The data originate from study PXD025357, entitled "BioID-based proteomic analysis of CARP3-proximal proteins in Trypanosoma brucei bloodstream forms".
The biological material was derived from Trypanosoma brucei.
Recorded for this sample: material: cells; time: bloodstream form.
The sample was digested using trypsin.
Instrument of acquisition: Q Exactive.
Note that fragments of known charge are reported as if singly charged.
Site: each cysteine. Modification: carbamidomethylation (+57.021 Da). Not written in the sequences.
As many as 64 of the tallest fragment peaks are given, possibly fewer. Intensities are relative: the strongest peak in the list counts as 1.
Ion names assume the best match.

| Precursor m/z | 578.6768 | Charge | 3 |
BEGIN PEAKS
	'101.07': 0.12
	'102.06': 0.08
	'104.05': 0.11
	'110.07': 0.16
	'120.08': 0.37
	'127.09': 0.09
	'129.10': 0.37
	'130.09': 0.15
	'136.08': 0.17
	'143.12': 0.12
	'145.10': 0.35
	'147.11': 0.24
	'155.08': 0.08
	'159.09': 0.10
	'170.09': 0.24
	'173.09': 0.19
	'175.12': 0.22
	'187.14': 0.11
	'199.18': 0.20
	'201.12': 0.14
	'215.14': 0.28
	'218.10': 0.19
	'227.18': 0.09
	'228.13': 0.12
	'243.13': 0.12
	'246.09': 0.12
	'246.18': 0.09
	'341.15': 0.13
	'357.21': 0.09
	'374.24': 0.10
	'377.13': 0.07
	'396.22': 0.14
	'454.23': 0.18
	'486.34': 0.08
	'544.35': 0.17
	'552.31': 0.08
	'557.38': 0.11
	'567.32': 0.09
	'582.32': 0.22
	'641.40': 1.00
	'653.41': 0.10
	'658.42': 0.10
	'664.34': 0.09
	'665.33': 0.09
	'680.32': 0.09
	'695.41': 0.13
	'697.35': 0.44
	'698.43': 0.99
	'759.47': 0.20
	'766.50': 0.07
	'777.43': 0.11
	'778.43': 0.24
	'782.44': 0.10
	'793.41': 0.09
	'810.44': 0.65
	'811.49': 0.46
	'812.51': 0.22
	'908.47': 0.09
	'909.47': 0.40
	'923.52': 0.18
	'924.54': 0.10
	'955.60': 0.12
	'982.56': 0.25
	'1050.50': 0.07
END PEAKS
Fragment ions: 147.11 -> y1 +K, 246.18 -> y2 +V, 374.24 -> y3 +Q, 544.35 -> y5 +GL, 641.40 -> y6 +P, 698.43 -> y7 +G, 357.21 -> b3 +DLK, 697.35 -> b6 +PEN, 810.44 -> b7 +I, 923.52 -> b8 +L, 129.10 -> y1-18, 130.09 -> y1-17, 793.41 -> b7-17, 201.12 -> a2, 782.44 -> a7, 341.15 -> PEN internal, 396.22 -> PGLQ internal, 454.23 -> PENI internal, 567.32 -> PENIL internal, 101.07 -> imm Q, 102.06 -> imm E
Leading candidate: DLKPENILLGPGLQVK
Certainty: 99%
Next best: -
Modifications: none
Chemical formula: C79H136N20O23
Mass error: -0.1 ppm
Cleavages seen: 10 of 15
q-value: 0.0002
Protein match: Serine/threonine protein kinase, putative (Tb03.26J7.970, D6XE12)
Organism: Trypanosoma brucei